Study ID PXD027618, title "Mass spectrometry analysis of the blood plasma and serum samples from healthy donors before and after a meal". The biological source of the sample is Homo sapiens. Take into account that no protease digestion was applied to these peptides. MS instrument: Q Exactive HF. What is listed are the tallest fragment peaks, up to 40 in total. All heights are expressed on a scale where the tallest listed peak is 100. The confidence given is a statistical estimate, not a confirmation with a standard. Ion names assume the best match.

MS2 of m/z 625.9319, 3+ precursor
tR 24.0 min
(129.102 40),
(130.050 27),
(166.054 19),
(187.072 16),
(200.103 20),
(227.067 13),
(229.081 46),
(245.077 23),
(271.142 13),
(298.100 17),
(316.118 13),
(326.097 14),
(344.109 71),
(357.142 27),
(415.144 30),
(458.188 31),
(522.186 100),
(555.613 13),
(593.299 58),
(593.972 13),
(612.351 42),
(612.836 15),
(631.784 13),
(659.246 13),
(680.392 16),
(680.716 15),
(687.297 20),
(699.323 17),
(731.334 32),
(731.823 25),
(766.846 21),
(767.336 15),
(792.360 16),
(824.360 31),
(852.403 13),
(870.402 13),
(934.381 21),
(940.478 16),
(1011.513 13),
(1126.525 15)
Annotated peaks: 166.05 [y1], 522.19 [y5], 659.25 [y6], 934.38 [y8], 631.78 [y11++], 731.33 [y13++], 766.85 [y14++], 824.36 [y15++], 229.08 [b2], 344.11 [b3], 415.14 [b4], 458.19 [y5-CH4SO], 687.30 [y12-NH3++], 699.32 [y13-CH4SO++], 792.36 [y15-CH4SO++], 326.10 [b3-H2O], 316.12 [a3], 187.07 [int. DA], 200.10 [int. AQ], 227.07 [int. ED-H2O], 245.08 [int. ED], 271.14 [int. AAQ], 357.14 [int. PGSD]
Leading candidate: (+42.01)-GEDAAQAEKFQHPGSDM(+15.99) (0.98)
Chemical formula: C77H114N22O31S; Matched intensity: 63%; From protein: Caveolae-associated protein 2 (CAVIN2, O95810); Location: 2-18; Measured neutral mass: 1874.774 Da; Stretches of unproven order: G1-E2, A5-Q6, A7-K9, F10-Q11, P13-D16